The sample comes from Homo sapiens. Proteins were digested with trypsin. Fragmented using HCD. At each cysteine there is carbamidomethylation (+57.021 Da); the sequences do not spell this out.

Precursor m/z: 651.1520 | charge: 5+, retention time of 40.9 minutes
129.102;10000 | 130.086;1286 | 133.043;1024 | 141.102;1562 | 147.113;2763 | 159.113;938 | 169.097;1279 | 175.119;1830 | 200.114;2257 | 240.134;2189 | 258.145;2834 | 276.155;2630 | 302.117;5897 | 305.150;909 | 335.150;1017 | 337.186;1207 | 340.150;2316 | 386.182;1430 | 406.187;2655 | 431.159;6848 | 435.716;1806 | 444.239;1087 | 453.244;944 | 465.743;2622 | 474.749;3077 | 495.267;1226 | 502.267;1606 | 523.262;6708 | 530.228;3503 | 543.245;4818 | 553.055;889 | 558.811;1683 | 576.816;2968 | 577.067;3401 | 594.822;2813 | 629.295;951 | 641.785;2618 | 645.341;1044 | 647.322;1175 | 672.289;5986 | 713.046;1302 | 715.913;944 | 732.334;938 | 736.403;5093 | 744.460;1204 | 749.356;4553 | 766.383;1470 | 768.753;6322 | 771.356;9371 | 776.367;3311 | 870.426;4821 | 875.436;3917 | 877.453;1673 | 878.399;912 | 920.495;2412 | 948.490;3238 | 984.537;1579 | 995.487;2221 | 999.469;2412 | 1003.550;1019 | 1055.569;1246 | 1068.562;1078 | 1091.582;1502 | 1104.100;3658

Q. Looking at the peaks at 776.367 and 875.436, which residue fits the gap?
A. The residue matching the gap of 99.069 is valine (V), residue mass 99.068.

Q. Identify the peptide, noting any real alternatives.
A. (carb)-RPPEPEKAPPAAPTRPSALELKVEELEEK
Reliability: 0.99

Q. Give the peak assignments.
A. 147.113 [y1], 276.155 [y2], 647.322 [y5], 776.367 [y6], 875.436 [y7], 502.267 [y8(2+)], 558.811 [y9(2+)], 984.537 [y17(2+)], 1055.569 [y19(2+)], 1104.100 [y20(2+)], 736.403 [y20(3+)], 768.753 [y21(3+)], 200.114 [b1], 523.262 [b4], 749.356 [b6], 877.453 [b7], 948.490 [b8], 474.749 [b8(2+)], 1068.562 [b20(2+)], 129.102 [y1-H2O], 130.086 [y1-NH3], 258.145 [y2-H2O], 732.334 [b6-NH3], 465.743 [b8-H2O(2+)], 495.267 [a4], 920.495 [a8], 240.134 [internal PAA], 337.186 [internal APPA]

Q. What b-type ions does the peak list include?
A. b1, b4, b6, b7, b8 and b20.

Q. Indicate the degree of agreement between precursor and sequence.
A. Since the calculated m/z is 651.1512, the error works out to +1.2 ppm.

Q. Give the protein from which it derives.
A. Formin-like protein 1 (FMNL1, O95466), residues 458 to 486.